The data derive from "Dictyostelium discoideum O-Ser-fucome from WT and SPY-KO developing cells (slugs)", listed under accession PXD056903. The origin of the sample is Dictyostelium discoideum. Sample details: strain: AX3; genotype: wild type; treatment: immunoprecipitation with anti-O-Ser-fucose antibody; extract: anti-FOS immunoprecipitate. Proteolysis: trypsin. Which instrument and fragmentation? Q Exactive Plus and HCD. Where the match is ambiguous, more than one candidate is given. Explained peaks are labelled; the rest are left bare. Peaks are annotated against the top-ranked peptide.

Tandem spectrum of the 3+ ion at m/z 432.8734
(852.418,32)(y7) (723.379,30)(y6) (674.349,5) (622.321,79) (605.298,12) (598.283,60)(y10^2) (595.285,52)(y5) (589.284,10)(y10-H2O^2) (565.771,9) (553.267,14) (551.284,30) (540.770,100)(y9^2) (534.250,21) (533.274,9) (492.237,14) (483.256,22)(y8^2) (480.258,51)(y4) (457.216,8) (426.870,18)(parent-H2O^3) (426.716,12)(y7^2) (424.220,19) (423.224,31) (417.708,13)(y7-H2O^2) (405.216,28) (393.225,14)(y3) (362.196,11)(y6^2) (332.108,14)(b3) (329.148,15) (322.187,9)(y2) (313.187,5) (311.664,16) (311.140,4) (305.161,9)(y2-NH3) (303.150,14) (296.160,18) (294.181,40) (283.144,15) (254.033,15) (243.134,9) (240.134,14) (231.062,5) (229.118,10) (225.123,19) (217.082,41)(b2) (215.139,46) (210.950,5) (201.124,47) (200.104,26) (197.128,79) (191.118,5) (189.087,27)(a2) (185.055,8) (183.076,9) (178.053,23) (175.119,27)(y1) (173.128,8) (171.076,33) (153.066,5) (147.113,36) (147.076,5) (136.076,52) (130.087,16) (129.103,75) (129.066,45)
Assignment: TDDIEKDSAFR
Confidence in the match: high
Modified residues: none
Monoisotopic mass: 1295.5994 Da
Share of listed intensity explained: 36%
Organism: Dictyostelium discoideum
Measured neutral mass: 1295.598 Da
Order taken from the database: none